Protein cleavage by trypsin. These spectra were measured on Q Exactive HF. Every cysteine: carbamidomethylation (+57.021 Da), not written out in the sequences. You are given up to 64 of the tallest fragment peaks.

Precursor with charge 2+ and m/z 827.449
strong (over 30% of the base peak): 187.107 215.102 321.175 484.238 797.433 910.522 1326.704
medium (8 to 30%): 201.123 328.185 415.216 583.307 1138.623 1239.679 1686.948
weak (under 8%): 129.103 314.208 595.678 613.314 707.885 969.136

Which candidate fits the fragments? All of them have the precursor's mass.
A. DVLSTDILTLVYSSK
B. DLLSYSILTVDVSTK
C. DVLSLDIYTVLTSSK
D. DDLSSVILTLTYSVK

DVLSTDILTLVYSSK, candidate A. Per candidate, the matched b and y ions number 11 for A, 0 for B, 6 for C and 0 for D.

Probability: 99%
Peak labels:
129.10	y1-H2O+
187.11	a2+
201.12	internal LS
215.10	b2+
314.21	internal TLV
321.18	y3+
328.19	b3+
415.22	b4+
484.24	y4+
583.31	y5+
797.43	y7+
910.52	y8+
1138.62	y10+
1239.68	y11+
1326.70	y12+